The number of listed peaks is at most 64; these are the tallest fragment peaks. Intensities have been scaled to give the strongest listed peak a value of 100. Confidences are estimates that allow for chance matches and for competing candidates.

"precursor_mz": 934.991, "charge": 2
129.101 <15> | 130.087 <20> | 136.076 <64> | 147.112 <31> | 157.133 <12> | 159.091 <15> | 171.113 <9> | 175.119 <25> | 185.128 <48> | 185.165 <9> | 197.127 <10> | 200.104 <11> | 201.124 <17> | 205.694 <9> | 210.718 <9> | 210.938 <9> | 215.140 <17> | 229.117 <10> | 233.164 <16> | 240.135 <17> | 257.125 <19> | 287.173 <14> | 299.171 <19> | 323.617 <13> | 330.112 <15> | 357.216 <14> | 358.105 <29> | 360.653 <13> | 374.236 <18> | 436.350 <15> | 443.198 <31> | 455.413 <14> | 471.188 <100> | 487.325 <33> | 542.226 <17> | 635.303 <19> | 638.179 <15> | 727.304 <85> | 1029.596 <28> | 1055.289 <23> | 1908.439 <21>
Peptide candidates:
- C[Pyro-carbamidomethyl]DVIAQGIVAAATELNIK 0.40
Neutral mass: 1867.967 Da
Interpreted peaks:
147.112 y1
374.236 y3
487.325 y4
1029.596 y10
358.105 b3
471.188 b4
542.226 b5
727.304 b7
129.101 y1-H2O
130.087 y1-NH3
357.216 y3-NH3
330.112 a3
443.198 a4
157.133 internal IA-CO
171.113 internal GI
185.128 internal IA
200.104 internal AQ
257.125 internal AQG
299.171 internal QGI

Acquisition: Biological source: Schistosoma mansoni. The sample: material: male head; time: adult, 45 days after mouse infection; sex: male. The enzyme used for digestion was trypsin.